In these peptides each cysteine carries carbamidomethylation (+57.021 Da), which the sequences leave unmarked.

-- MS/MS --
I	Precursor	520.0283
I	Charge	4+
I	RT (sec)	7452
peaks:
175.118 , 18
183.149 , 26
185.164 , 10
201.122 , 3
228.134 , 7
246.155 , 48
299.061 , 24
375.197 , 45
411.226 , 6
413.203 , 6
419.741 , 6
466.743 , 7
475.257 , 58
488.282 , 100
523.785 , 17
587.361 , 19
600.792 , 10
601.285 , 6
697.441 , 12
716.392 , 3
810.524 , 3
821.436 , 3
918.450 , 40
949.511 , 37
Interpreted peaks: 488.282 (y4), 475.257 (b8^2), 246.155 (y2), 375.197 (y3), 918.450 (y8), 949.511 (b8), 175.118 (y1), 523.785 (b9^2), 466.743 (b8-NH3^2), 411.226 (b7^2), 413.203 (int PISD), 201.122 (int IS), 716.392 (y6)
Top hit: KLHELAEQPISDEVLEAR, probability 0.99
Modified residues: none
Mass error: -0.5 ppm
Intensity explained: 76%
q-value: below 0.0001
From protein: Thiamine triphosphatase (ygiF, Q88CJ4)
Taxon: Pseudomonas putida
Precursor neutral mass: 2076.084 Da
Residues the ladder does not order: K1-E7, S11-D12, E13-V14

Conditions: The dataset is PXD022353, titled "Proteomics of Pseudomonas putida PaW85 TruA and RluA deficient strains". The sample under study is from Pseudomonas putida KT2440. The study asks how loss of the tRNA pseudouridine synthases TruA or RluA changes the proteome of Pseudomonas putida, in relation to an elevated mutation frequency. Wild-type, truA deletion and rluA deletion strains were grown in three independent cultures each to mid-log phase and compared by label-free whole-cell proteomics. Proteolysis: trypsin. The spectra were recorded on LTQ Orbitrap XL.